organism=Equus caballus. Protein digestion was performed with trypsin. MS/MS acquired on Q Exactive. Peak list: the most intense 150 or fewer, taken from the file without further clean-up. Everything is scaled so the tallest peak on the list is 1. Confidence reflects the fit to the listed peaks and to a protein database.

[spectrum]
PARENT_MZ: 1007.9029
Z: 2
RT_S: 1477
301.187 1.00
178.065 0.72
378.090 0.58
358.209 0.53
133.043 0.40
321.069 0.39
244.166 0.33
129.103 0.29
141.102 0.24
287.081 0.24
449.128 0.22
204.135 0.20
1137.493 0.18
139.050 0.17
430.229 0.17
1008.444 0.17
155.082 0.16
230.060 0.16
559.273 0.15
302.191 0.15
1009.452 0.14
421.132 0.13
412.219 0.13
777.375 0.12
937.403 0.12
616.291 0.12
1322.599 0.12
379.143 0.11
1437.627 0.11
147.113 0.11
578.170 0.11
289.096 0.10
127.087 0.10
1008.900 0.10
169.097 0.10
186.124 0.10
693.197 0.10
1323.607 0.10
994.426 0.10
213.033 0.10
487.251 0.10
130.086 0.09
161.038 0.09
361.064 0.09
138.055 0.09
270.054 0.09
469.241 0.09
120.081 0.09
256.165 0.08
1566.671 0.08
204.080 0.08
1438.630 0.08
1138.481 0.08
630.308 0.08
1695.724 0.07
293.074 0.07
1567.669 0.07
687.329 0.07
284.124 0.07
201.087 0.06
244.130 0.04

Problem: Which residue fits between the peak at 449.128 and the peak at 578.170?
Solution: Measured gap 129.042 versus residue mass 129.043: a match to glutamate (E).

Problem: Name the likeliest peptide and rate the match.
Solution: C(cam)C(cam)GAEDK(cam)EAC(cam)FAEEGPK
Probability: 85%

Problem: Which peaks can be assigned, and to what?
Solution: 120.081 F immonium; 127.087 internal-GP-CO; 129.103 y1-H2O; 130.086 y1-NH3; 133.043 a1; 147.113 y1; 155.082 internal-GP; 201.087 internal-AE; 244.166 y2; 284.124 internal-EGP; 289.096 internal-C(cam)GA; 293.074 a2; 301.187 y3; 302.191 y3 iso1; 321.069 b2; 378.090 b3; 379.143 internal-AC(cam)F; 412.219 y4-H2O; 421.132 a4; 430.229 y4; 449.128 b4; 559.273 y5; 578.170 b5; 630.308 y6; 693.197 b6; 777.375 y7; 937.403 y8; 1137.493 y10; 1322.599 y11; 1323.607 y11 iso1; 1437.627 y12; 1438.630 y12 iso1; 1566.671 y13; 1567.669 y13 iso1

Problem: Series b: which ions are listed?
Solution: b2, b3, b4, b5 and b6.

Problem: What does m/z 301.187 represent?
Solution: m/z 301.187 = y3; the last 3 residues (GPK), charge 1+.

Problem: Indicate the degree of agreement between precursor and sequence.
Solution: The calculated value is m/z 1007.9006, and the resulting error is +2.3 ppm.